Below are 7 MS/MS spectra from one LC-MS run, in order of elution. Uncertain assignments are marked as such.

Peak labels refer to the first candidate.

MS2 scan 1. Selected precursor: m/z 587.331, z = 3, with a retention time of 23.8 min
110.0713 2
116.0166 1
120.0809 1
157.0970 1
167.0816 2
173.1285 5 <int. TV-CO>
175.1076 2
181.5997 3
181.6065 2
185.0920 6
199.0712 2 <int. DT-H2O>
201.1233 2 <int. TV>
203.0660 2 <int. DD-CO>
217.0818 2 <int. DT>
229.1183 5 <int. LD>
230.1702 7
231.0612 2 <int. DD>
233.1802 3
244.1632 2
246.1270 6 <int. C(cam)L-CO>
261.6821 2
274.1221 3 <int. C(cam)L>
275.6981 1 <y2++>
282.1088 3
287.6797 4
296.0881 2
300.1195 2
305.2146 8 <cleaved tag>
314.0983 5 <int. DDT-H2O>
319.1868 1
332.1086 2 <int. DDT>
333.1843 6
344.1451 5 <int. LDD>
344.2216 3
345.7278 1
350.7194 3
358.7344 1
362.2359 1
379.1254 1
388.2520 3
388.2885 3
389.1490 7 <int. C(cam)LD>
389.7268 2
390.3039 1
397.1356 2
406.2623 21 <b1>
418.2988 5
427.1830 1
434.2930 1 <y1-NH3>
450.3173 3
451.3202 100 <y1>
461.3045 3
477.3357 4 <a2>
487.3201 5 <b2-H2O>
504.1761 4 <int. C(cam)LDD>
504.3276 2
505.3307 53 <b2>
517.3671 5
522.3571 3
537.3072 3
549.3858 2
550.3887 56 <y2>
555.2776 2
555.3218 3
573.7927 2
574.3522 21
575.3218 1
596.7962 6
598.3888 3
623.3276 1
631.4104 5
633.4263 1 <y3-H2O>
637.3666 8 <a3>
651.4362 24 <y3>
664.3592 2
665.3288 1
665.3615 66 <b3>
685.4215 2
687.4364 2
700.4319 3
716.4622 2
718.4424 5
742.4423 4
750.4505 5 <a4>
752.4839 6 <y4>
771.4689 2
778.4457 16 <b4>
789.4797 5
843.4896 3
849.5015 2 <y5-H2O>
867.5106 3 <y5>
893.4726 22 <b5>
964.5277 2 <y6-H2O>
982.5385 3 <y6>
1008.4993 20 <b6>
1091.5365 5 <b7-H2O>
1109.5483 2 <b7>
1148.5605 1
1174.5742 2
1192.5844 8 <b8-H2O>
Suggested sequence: (tmtpro)-TVC(cam)LDDTTVK(tmtpro)
How sure: 0.99
Formula: C63[13C]14H132N14[15N]4O25S; Calculated mass: 1758.9683 Da; Neutral mass: 1758.971 Da; Termini: one end was not made by the enzyme; Residues the ladder does not order: none

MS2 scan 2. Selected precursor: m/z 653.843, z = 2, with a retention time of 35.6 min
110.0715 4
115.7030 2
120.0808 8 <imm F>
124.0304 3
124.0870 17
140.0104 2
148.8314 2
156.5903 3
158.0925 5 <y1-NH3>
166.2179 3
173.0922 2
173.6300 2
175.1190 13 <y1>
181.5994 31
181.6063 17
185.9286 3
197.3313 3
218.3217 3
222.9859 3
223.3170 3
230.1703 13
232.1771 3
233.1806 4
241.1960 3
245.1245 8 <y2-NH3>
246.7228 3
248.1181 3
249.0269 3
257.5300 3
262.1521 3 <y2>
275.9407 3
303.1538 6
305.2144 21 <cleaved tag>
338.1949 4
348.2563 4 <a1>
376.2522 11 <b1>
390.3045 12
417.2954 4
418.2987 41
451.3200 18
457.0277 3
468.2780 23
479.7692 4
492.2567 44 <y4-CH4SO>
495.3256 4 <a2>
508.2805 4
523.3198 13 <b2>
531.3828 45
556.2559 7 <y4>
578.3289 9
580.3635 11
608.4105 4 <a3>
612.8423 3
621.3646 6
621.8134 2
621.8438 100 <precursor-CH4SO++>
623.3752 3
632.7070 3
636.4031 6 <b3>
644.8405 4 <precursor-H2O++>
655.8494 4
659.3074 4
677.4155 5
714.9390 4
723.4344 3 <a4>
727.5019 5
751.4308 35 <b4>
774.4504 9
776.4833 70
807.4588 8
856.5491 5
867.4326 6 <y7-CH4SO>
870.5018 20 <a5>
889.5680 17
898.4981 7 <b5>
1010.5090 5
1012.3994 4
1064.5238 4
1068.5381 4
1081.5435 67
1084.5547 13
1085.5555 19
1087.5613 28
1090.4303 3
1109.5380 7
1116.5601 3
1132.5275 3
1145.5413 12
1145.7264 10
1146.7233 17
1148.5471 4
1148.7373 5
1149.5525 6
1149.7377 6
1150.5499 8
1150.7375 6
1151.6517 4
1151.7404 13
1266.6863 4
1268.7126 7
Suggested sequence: (tmtpro)-AFIDFM(ox)SR
How sure: 0.90
Formula: C53[13C]7H92N12[15N]2O16S; Calculated mass: 1305.6712 Da; Neutral mass: 1305.671 Da; Termini: one end was not made by the enzyme; Residues the ladder does not order: none

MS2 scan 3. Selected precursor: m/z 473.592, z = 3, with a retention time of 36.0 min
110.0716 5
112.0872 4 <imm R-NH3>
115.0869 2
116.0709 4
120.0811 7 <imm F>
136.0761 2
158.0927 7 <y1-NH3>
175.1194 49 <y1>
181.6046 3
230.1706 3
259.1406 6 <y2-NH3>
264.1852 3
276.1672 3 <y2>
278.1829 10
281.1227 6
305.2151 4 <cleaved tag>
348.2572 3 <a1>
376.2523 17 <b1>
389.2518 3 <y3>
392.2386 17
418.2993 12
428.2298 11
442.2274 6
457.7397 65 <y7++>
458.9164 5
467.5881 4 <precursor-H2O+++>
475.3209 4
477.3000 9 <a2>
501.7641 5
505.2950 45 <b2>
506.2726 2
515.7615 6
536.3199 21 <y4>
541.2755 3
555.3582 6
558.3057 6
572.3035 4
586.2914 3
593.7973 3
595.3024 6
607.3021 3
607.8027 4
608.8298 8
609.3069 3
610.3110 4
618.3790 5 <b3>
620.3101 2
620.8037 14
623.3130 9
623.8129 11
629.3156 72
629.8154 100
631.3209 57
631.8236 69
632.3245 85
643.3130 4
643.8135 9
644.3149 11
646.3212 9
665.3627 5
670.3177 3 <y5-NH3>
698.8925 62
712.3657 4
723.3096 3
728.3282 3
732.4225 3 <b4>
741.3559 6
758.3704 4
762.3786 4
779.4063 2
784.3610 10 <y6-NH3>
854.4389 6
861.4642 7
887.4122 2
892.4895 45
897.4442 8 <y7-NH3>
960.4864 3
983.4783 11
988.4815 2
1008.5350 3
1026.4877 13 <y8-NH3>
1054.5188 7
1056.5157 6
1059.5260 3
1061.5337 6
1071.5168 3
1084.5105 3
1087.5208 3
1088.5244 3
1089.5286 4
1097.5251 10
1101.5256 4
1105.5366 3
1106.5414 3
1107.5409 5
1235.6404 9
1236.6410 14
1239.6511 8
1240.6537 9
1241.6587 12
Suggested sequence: (tmtpro)-AELNEFLTR with a sodium ion in place of a proton (+21.982 Da); the site is not settled
How sure: 0.90
Neutral mass: 1417.754 Da

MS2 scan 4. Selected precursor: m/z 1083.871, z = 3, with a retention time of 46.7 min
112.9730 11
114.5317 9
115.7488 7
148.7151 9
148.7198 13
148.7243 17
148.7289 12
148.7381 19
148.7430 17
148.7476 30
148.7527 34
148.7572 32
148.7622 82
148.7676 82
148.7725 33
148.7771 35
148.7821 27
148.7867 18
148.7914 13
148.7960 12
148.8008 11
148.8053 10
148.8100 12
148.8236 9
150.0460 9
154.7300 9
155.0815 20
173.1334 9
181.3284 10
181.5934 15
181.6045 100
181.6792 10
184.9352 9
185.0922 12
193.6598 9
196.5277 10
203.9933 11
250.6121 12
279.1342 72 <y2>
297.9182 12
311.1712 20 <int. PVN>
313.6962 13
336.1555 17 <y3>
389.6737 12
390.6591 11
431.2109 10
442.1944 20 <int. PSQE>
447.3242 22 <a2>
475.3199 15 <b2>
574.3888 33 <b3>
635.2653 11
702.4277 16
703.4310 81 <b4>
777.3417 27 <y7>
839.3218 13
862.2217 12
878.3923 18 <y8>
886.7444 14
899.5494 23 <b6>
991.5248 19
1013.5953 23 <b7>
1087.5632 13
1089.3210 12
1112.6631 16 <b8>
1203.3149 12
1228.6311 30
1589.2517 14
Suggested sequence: (tmtpro)-GLVEPVNVVDNGDGTHTVTYTPSQEGPY
How sure: 0.90
Formula: C136[13C]7H218N34[15N]2O50; Calculated mass: 3248.5798 Da; Neutral mass: 3248.591 Da; Termini: one end was not made by the enzyme; Residues the ladder does not order: G1-L2, P5-V6, V9-Y20, P22-E25, P27-Y28

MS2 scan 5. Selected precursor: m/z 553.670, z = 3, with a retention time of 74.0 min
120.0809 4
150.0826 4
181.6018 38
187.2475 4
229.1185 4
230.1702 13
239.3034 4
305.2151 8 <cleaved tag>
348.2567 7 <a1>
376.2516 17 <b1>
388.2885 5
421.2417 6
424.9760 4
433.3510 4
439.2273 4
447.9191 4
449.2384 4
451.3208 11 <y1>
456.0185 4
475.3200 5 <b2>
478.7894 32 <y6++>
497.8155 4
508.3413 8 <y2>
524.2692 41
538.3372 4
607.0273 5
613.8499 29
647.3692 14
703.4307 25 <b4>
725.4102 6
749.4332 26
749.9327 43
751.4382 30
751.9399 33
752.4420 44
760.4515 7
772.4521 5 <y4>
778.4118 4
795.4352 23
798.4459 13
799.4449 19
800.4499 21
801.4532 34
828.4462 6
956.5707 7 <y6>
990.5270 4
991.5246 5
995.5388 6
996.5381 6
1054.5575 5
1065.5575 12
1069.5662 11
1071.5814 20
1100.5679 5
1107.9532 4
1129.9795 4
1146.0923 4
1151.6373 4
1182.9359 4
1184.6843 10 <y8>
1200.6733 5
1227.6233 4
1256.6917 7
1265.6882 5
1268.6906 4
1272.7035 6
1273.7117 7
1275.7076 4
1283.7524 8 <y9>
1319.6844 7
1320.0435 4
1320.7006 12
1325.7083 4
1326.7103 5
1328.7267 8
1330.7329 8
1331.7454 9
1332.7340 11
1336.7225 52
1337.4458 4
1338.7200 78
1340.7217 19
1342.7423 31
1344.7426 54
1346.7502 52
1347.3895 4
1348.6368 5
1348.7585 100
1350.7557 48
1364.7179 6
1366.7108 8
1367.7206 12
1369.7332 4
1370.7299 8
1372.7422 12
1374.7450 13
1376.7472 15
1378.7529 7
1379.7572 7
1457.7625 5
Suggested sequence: (tmtpro)-AVLDALLEGK(tmtpro) with a sodium ion in place of a proton (+21.982 Da) (unlocalised)
How sure: 0.35
Neutral mass: 1657.988 Da

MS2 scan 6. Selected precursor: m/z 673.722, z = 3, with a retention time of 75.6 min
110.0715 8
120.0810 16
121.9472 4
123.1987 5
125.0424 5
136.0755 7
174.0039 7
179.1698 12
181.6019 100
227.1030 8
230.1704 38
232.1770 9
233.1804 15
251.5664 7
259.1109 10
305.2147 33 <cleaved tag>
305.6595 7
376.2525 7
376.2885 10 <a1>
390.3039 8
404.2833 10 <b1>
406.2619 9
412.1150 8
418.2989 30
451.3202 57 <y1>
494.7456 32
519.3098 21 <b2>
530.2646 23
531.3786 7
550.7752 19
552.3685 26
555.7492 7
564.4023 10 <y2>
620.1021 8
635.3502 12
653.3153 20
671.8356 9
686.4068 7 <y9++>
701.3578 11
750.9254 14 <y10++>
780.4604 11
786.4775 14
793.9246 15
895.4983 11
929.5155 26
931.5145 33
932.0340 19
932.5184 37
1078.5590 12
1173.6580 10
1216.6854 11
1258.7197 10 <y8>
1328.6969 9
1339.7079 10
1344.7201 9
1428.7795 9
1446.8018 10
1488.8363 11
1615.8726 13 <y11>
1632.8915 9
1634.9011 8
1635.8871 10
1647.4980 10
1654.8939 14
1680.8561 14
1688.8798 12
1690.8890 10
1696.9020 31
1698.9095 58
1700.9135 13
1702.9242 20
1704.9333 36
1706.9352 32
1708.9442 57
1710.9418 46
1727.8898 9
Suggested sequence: (tmtpro)-VDELTTDLEILK(tmtpro), carrying a sodium ion in place of a proton (+21.982 Da) at an undetermined site
How sure: 0.40
Neutral mass: 2018.144 Da

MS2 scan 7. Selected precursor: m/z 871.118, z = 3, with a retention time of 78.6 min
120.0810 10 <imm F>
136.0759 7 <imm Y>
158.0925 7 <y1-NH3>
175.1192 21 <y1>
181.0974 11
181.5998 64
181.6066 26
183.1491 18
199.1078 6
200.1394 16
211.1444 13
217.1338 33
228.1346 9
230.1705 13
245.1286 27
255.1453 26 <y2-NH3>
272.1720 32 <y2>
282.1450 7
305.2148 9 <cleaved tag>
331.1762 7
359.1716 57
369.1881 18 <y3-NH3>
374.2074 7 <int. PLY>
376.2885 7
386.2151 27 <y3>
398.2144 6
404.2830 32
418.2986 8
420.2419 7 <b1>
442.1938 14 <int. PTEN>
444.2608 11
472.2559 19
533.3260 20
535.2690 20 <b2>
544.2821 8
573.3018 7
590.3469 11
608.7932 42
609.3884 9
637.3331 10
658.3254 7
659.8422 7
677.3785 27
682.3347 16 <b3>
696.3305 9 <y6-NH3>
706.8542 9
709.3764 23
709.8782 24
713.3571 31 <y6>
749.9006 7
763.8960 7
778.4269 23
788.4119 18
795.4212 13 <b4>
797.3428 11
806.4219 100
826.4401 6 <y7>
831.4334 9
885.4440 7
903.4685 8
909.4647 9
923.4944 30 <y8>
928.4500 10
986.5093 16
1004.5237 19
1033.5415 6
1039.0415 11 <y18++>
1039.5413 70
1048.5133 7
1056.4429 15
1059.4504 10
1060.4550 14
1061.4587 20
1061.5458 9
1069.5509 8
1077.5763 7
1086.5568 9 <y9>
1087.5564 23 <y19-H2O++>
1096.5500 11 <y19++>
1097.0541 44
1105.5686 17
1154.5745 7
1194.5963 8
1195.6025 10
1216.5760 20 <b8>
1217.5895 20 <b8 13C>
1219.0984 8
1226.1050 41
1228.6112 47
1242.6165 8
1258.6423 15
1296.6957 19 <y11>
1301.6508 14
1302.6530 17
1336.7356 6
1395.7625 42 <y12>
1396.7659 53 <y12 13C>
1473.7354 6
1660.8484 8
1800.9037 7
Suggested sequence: (tmtpro)-DDFLGQVDVPLYPLPTENPR with a sodium ion in place of a proton (+21.982 Da) (unlocalised)
How sure: 0.90
Neutral mass: 2610.332 Da

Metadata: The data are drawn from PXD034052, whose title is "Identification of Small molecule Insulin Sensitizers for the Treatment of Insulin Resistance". The sample comes from Mus musculus. The sample: multiplex: pooled TMTpro-16plex channels of mixed experimental conditions. The peptides come from proteins digested with trypsin. Acquired on Orbitrap Eclipse with HCD.